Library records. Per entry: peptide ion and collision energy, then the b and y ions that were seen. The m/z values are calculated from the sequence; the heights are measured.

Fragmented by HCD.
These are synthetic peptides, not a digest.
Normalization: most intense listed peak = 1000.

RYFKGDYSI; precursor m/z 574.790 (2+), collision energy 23
132.102; 51 [y1] / 219.134; 259 [y2] / 320.172; 30 [b2] / 382.197; 161 [y3] / 384.195; 142 [b6++]
465.727; 800 [b7++] / 467.240; 166 [b3] / 509.243; 1000 [b8++] / 554.246; 37 [y5] / 595.335; 292 [b4]
652.357; 72 [b5] / 682.341; 73 [y6] / 767.383; 430 [b6] / 930.447; 287 [b7] / 992.472; 66 [y8]
1017.479; 73 [b8]

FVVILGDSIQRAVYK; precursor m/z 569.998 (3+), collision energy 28
147.113; 31 [y1] / 247.144; 298 [b2] / 310.176; 78 [y2] / 346.213; 98 [b3] / 409.245; 6 [y3]
439.266; 2 [y7++] / 459.297; 33 [b4] / 480.282; 6 [y4] / 482.782; 42 [y8++] / 540.296; 16 [y9++]
568.807; 217 [y10++] / 572.381; 6 [b5] / 625.349; 375 [y11++] / 636.383; 7 [y5] / 681.891; 397 [y12++]
731.425; 1000 [y13++] / 764.441; 12 [y6] / 780.959; 64 [y14++] / 877.525; 5 [y7] / 964.557; 19 [y8]
1079.584; 7 [y9] / 1136.606; 32 [y10] / 1249.690; 22 [y11]

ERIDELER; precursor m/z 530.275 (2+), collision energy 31
175.119; 696 [y1] / 286.151; 132 [b2] / 304.162; 71 [y2] / 378.698; 15 [b6++] / 399.235; 42 [b3]
417.246; 284 [y3] / 465.754; 1000 [y7++] / 514.262; 482 [b4] / 546.288; 544 [y4] / 643.305; 367 [b5]
661.315; 327 [y5] / 756.389; 277 [b6] / 774.399; 442 [y6] / 885.431; 478 [b7]

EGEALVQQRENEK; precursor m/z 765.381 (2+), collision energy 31
147.113; 197 [y1] / 187.071; 112 [b2] / 276.155; 106 [y2] / 316.114; 378 [b3] / 387.151; 273 [b4]
390.198; 135 [y3] / 466.233; 28 [y7++] / 500.235; 353 [b5] / 515.767; 114 [y8++] / 519.241; 61 [y4]
572.309; 206 [y9++] / 599.304; 160 [b6] / 607.828; 477 [y10++] / 627.807; 16 [b11++] / 672.349; 197 [y11++]
675.342; 221 [y5] / 692.329; 76 [b12++] / 700.860; 267 [y12++] / 727.362; 33 [b7] / 803.401; 397 [y6]
855.421; 37 [b8] / 931.459; 1000 [y7] / 1011.522; 79 [b9] / 1030.528; 982 [y8] / 1140.564; 92 [b10]
1143.612; 368 [y9] / 1214.649; 182 [y10] / 1254.607; 112 [b11] / 1383.650; 168 [b12]

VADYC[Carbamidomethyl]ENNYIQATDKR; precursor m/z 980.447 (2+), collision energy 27
175.119; 332 [y1] / 286.140; 321 [b3] / 303.214; 647 [y2] / 418.241; 259 [y3] / 519.289; 219 [y4]
590.326; 469 [y5] / 718.384; 563 [y6] / 831.468; 344 [y7] / 837.881; 708 [y13++] / 895.394; 1000 [y14++]
930.913; 162 [y15++] / 994.532; 308 [y8] / 1129.426; 164 [b9] / 1222.617; 296 [y10] / 1351.660; 364 [y11]
1511.691; 229 [y12]